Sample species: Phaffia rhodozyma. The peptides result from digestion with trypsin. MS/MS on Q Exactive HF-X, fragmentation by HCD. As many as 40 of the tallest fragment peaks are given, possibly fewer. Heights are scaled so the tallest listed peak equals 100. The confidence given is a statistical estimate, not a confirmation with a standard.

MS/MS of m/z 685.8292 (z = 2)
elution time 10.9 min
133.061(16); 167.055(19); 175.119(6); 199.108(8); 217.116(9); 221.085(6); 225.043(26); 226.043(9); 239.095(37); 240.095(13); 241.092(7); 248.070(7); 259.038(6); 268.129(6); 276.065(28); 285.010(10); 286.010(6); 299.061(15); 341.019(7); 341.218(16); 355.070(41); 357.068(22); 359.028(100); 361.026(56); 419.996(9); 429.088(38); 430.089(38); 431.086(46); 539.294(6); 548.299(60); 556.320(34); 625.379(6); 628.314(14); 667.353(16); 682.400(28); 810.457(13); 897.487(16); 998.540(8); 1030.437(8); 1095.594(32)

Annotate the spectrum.
248.070: a2
276.065: b2
341.218: y3
539.294: y11-H2O++
548.299: y11++
625.379: y6
628.314: y12++
682.400: y7
810.457: y8
897.487: y9
998.540: y10
1030.437: b10
1095.594: y11

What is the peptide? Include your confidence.
* DC(+57.02)PTSQGGARPPK [firm]